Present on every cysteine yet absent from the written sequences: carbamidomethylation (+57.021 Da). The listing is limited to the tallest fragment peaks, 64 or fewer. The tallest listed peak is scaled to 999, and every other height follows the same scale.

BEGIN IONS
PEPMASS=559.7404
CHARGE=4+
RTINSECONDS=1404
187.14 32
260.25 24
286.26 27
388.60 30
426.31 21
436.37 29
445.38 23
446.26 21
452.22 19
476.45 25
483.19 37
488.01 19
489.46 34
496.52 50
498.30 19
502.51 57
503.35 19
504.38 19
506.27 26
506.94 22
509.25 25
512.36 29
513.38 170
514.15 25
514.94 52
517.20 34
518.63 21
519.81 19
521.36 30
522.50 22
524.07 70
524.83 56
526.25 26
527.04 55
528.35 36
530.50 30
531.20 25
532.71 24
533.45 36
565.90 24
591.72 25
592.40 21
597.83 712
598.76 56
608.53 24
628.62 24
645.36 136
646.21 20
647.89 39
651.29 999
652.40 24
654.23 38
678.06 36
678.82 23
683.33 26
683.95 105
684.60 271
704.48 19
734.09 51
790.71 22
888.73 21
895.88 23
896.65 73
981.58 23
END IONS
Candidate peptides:
- DAVCPNLCTDDRDCPGDKK, 95%
Mods: only the fixed ones
Molecular formula: C87H142N28O35S3
Theoretical neutral mass: 2234.9355 Da
Error: -1.3 ppm
Intensity explained: 45%
Protein match: WAP four-disulfide core domain 2 (WFDC2, A0A8V0YTD7)
Protein positions: 153-171
Protein's organism: Gallus gallus
Neutral mass: 2234.932 Da
Stretches of unproven order: D1-A2, P5-K19
Annotated peaks:
  187.14 b2
  286.26 b3
  597.83 y15+++
  651.29 y16+++
  683.95 y17+++

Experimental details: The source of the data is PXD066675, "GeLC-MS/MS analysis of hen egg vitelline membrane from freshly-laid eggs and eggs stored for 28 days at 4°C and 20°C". The specimen is from Gallus gallus. Sample conditions: strain: Lohmann Tradition laying hens; material: egg vitelline membrane; time: 28 days storage; treatment: storage at 4 °C. Proteolysis was carried out with trypsin. Note that the instrument was LTQ Orbitrap Velos. The fragment scans are low resolution (about ±0.5 m/z).